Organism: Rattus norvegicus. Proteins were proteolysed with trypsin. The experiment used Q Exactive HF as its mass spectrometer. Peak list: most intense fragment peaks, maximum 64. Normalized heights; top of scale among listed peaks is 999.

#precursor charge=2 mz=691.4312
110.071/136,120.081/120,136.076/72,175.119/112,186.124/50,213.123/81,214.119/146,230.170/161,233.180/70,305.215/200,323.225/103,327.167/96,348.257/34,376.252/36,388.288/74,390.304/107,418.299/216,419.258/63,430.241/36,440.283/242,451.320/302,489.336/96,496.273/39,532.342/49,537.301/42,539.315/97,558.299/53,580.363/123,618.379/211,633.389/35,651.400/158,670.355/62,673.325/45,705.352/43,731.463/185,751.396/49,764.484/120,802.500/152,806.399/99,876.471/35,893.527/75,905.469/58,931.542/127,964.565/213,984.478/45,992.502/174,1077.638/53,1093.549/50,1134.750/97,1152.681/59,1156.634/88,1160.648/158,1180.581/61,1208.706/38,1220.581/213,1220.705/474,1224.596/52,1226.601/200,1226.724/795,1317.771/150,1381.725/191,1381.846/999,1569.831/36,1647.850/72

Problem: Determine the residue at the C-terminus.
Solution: K (lysine).

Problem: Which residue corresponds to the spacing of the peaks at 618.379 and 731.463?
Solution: The observed gap, 113.084, agrees with the residue mass of leucine or isoleucine (L/I), 113.084.

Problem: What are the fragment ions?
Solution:
- tag ion, 305.215
- a1+, 390.304
- b1+, 418.299
- y1+, 451.320
- b2+, 489.336
- y2+, 580.363
- b3+, 618.379
- y3-H2O+, 633.389
- y3+, 651.400
- b4+, 731.463
- y4+, 764.484
- b5+, 802.500
- y5+, 893.527
- b6+, 931.542
- y6+, 964.565
- p+, 1381.846

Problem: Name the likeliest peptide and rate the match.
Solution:
1. (+304.21)-IAELAEK(+304.21) (99%)

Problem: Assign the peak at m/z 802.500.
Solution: Ion b5+ is the peak at m/z 802.500: the first 5 residues (IAELA), charge 1+.

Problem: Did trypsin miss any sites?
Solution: None present.

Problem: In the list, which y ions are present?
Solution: y1, y2, y3, y4, y5 and y6.